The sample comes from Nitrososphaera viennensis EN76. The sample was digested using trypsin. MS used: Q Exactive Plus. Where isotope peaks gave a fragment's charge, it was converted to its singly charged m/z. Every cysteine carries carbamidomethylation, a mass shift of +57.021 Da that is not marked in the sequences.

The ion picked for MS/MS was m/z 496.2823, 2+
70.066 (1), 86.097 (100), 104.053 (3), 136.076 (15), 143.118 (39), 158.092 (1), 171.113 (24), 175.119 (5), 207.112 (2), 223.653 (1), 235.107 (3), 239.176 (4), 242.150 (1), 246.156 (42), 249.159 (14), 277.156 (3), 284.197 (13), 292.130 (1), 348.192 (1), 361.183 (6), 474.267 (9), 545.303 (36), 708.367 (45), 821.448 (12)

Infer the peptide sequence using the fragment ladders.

Given a precursor m/z of 496.2823 and a charge of 2+, the neutral mass equals 990.550 Da.

The y ions, taken from the C-terminus, build up from water plus a proton (19.018):
y1 175.119: +156.101 = R
y2 246.156: +71.037 = A
y3 361.183: +115.027 = D
y4 474.267: +113.084 = L/I
y5 545.303: +71.036 = A
y6 708.367: +163.064 = Y
y7 821.448: +113.081 = L/I
Interval from the last y ion to the full peptide (MH+): 170.11 = maybe A + V, or G + L/I; order not shown

b ions, from the N-terminus, starting at a proton (1.007):
b2 171.113: +170.106 = maybe A + V, or G + L/I; order not shown
b3 284.197: +113.084 = L/I

Result: <170.106>LYALDAR, incomplete where a mass is shown. Any L could be I.

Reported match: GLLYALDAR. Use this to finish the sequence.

GL weighs 170.106, for the gap of 170.106.
The peptide's calculated mass is 990.550 Da.

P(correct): 99%
Labelled peaks: 86.10 is L/I immonium, 136.08 is Y immonium, 143.12 is a_2, 158.09 is y_1-NH3, 171.11 is b_2, 175.12 is y_1, 207.11 is int. YA-CO, 235.11 is int. YA, 246.16 is y_2, 249.16 is int. LY-CO, 277.16 is int. LY, 284.20 is b_3, 348.19 is int. LYA, 361.18 is y_3, 474.27 is y_4, 545.30 is y_5, 708.37 is y_6, 821.45 is y_7